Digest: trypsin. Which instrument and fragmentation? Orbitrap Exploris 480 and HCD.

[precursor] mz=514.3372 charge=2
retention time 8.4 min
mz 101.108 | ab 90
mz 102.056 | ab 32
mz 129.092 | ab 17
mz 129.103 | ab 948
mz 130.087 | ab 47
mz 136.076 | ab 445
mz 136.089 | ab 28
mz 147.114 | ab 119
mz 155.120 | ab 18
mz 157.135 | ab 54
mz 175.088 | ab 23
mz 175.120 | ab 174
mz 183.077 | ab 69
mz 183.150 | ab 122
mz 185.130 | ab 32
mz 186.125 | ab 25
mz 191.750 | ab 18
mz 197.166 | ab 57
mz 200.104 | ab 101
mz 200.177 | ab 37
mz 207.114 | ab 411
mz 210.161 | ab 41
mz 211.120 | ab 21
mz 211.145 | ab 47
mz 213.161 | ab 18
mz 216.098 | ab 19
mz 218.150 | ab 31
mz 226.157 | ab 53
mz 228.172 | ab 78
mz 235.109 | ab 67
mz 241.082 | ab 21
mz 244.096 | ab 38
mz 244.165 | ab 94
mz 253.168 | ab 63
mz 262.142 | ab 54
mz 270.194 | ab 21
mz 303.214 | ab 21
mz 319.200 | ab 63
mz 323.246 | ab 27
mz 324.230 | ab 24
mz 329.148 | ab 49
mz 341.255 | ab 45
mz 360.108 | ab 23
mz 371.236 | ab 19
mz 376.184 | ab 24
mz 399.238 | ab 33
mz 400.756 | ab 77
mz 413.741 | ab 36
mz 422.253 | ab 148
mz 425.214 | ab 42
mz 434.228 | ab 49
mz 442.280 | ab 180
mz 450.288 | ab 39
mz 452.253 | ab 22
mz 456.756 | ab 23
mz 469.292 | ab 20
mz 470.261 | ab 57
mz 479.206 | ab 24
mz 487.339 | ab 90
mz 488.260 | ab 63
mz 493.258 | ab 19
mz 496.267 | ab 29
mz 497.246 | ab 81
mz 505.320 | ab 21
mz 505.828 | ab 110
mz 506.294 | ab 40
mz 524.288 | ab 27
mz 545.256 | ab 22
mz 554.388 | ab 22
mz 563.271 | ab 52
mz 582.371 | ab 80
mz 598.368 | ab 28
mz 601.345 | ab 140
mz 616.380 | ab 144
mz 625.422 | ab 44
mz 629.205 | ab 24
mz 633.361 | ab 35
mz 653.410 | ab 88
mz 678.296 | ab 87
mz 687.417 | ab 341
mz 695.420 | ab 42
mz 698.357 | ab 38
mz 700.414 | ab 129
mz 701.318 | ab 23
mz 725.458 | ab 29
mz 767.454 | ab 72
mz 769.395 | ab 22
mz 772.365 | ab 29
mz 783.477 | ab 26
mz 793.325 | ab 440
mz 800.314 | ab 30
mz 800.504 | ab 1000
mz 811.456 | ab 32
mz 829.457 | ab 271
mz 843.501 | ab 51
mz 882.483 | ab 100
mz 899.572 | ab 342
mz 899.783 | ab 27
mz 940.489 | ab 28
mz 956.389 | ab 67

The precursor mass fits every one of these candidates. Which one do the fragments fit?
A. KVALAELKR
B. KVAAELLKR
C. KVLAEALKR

C

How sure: 99%
Fragment assignments: a1 = 101.11, Imm-E = 102.06, y1 = 175.12, a2 = 200.18, b2-H2O = 210.16, b2-NH3 = 211.15, b2 = 228.17, y2 = 303.21, b3-H2O = 323.25, b3-NH3 = 324.23, b3 = 341.26, y7(2+) = 400.76, y8(2+) = 450.29, y4 = 487.34, p-NH3(2+) = 505.83, y5-H2O = 598.37, y5 = 616.38, y6 = 687.42, b7 = 725.46, y7-NH3 = 783.48, y7 = 800.50, y8 = 899.57
Likely also present: ARLGALANDK [z=2] - y1 = 147.11, y2 = 262.14, y3 = 376.18, b5 = 469.29, b6 = 582.37, b7 = 653.41, b8 = 767.45, b9 = 882.48